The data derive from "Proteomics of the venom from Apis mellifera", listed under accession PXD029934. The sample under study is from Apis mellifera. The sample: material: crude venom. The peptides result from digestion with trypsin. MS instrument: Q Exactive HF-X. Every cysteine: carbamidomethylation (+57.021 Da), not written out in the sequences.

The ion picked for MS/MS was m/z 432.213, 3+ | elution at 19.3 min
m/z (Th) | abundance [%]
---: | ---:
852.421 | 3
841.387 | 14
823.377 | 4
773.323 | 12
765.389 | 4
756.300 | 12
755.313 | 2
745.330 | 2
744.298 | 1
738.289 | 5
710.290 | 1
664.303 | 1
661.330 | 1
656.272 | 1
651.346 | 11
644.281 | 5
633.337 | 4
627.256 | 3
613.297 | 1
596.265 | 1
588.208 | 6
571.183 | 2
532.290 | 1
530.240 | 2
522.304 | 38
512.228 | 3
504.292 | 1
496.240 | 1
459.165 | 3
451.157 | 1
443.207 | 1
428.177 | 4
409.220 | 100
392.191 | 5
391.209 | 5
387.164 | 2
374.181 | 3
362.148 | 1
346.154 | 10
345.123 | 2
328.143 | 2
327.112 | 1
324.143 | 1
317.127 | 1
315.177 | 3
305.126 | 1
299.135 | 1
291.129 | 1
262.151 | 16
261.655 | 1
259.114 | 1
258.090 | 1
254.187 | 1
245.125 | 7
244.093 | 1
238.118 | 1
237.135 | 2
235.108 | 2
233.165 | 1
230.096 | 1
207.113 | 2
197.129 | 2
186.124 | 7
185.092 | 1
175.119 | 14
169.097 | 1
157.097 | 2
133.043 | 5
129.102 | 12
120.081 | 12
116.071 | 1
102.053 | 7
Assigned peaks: 175.12 (y1+); 262.15 (y2+); 409.22 (y3+); 522.30 (y4+); 261.66 (y4++); 651.35 (y5+); 765.39 (y6+); 852.42 (y7+); 186.12 (b2+); 346.15 (b3+); 443.21 (b4+); 530.24 (b5+); 644.28 (b6+); 773.32 (b7+); 387.16 (b7++); 245.13 (y2-NH3+); 391.21 (y3-H2O+); 392.19 (y3-NH3+); 504.29 (y4-H2O+); 633.34 (y5-H2O+); 169.10 (b2-NH3+); 328.14 (b3-H2O+); 512.23 (b5-H2O+); 627.26 (b6-NH3+); 755.31 (b7-H2O+); 756.30 (b7-NH3+); 745.33 (a7+); 157.10 (internal PS-CO); 185.09 (internal PS); 207.11 (internal FS-CO); 230.10 (internal CP-CO); 235.11 (internal FS); 244.09 (internal NE); 258.09 (internal CP); 299.14 (internal PSN); 327.11 (internal CPS-H2O); 345.12 (internal CPS); 428.18 (internal PSNE); 459.17 (internal CPSN); 120.08 (imm. F); 133.04 (imm. C(cam))
First choice: GKCPSNEIFSR [98%]
Molecular formula: C54H87N17O18S | Share of listed intensity explained: 79% | Bond coverage: 9 of 10 | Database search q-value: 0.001 | Source protein: Allergen Api m 6.03 / Api m 6.04 (P83563) | Protein positions: 35-45 | Order taken from the database: G1-K2